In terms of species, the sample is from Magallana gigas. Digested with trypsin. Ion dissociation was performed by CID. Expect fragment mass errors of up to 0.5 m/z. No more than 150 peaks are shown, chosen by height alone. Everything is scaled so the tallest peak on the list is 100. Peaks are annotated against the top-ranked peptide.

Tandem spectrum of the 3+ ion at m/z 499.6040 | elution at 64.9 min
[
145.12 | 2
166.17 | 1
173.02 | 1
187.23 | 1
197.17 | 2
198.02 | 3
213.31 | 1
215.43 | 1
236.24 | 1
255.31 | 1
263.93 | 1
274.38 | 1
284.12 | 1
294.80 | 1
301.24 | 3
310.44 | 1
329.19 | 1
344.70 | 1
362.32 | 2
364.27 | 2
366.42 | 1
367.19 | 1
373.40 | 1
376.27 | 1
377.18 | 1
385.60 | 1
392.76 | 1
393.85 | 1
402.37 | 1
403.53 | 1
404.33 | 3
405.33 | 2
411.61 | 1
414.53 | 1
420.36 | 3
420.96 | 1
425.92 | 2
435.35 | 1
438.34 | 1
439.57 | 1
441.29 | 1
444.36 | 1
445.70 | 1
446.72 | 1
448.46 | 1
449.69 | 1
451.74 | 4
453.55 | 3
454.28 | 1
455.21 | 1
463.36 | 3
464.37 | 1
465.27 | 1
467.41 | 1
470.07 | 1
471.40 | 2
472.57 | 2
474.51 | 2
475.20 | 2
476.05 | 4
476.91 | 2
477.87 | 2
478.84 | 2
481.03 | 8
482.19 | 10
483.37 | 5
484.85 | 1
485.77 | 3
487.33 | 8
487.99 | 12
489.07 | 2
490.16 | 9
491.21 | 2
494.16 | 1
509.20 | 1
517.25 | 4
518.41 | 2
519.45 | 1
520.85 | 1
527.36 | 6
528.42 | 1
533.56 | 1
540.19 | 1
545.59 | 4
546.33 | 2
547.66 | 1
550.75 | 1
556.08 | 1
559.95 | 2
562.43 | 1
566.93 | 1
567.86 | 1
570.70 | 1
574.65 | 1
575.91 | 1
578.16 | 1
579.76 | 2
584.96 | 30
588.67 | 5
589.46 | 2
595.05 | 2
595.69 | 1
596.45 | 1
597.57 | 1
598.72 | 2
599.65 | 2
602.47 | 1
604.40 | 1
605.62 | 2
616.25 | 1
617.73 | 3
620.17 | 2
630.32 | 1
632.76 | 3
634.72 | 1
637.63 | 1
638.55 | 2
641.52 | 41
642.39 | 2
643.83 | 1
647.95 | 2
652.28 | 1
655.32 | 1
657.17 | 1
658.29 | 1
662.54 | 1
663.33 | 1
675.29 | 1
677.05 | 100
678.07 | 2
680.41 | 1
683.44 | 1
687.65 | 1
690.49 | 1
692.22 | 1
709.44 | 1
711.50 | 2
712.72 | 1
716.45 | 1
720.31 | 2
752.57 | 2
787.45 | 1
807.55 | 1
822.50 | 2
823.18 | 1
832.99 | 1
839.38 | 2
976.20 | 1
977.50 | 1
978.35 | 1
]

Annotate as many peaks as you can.
145.12 b2, 198.02 b3-H2O, 420.36 y7++, 475.20 y4, 584.96 y10++, 638.55 y5, 641.52 y11++, 677.05 y12++, 839.38 y7

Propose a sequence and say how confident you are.
GSALDTLSNYLSKK - confident

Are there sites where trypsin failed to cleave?
1; cleavage was missed after K13.

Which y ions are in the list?
y4, y5, y7, y10, y11 and y12.

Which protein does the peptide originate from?
Saccharopine dehydrogenase (NAD(+), L-glutamate-forming) (A0A8W8LL21), residues 860 to 873.